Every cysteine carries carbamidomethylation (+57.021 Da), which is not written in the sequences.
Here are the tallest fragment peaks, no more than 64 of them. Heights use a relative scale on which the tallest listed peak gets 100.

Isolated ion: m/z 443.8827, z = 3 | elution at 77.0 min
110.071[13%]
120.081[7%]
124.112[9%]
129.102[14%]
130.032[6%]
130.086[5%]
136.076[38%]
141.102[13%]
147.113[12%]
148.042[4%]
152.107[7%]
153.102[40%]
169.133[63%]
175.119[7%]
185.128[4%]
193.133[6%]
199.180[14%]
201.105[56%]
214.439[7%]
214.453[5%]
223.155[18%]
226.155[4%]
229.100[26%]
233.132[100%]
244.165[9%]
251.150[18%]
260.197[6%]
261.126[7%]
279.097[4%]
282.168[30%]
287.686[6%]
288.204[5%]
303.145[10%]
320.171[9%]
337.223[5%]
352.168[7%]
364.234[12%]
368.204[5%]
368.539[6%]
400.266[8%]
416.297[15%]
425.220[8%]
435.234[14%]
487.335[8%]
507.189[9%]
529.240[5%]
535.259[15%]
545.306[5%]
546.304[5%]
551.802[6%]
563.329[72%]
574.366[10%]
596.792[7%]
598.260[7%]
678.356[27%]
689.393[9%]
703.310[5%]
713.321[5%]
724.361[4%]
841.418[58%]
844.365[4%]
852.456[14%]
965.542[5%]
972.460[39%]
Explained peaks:
147.113 → y_1+ +K
244.165 → y_2+ +P
400.266 → y_3+ +R
563.329 → y_4+ +Y
282.168 → y_4++
678.356 → y_5+ +D
841.418 → y_6+ +Y
972.460 → y_7+ +M
535.259 → y_8++ +P
261.126 → b_2+ +M[Oxidation]I
129.102 → y_1-H2O+
130.086 → y_1-NH3+
226.155 → y_2-H2O+
546.304 → y_4-NH3+
425.220 → b_4-CH4SO+
703.310 → b_6-CH4SO+
233.132 → a_2+
201.105 → internal-PM-CO
229.100 → internal-PM
279.097 → internal-YD
320.171 → internal-YR
507.189 → internal-PMYD
598.260 → internal-YDYR
136.076 → immonium Y
Possible identities:
  M[Oxidation]IPMYDYRPK | 0.99
PTMs: oxidation on M1 | Elemental formula: C60H92N14O16S2 | Matched intensity: 58% | Bonds covered: 8 of 9 | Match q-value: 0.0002 | Stretches of unproven order: M1-I2

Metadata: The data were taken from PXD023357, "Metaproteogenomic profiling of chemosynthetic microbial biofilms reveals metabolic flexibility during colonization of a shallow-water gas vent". Recorded for this sample: organism: microbial mat metagenome (Epsilon- and Gammaproteobacteria); material: filamentous microbial biofilm; setting: shallow-water marine gas vent, about 3 m depth; extract: total protein, Laemmli buffer and urea, in-gel trypsin digest; method: label-free nanoLC-MS/MS, C18, Q Exactive HF, data-dependent acquisition. Proteins were digested with trypsin.